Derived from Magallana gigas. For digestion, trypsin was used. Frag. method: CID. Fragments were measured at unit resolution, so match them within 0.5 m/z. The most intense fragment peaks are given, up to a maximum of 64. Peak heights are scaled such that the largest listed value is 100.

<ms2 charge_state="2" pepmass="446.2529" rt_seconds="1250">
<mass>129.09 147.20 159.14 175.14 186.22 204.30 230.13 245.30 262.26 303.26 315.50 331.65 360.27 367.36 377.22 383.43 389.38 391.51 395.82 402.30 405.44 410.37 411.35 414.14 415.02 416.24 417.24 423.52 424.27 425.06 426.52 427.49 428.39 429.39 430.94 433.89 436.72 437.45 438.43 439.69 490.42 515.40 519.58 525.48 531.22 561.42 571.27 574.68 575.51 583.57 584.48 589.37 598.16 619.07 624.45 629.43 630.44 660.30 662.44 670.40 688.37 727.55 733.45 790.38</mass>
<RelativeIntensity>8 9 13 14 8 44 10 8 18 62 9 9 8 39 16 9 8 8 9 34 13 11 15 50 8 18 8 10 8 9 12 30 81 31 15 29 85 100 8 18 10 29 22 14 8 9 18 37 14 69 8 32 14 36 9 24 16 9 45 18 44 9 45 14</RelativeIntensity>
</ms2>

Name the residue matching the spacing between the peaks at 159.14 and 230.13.
Observed 70.99, residue mass 71.04, matched to alanine (A).

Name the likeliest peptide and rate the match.
TGAM[Oxidation]LVVGK
Est. probability: 99%
Close rivals: -

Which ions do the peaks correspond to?
147.20 y1, 204.30 y2, 303.26 y3, 402.30 y4, 515.40 y5, 662.44 y6, 733.45 y7, 367.36 y7++, 790.38 y8, 395.82 y8++, 159.14 b2, 230.13 b3, 377.22 b4, 589.37 b6, 688.37 b7, 129.09 y1-H2O, 571.27 b6-H2O, 670.40 b7-H2O, 437.45 precursor-H2O++

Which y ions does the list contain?
y1, y2, y3, y4, y5, y6, y7 and y8.

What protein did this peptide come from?
CUB domain-containing protein (A0A8W8LD51), residues 62 to 70.

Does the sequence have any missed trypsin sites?
No missed cleavages.

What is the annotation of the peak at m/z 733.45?
The identity of the m/z 733.45 peak is y7: the last 7 residues (AMLVVGK), charge 1+.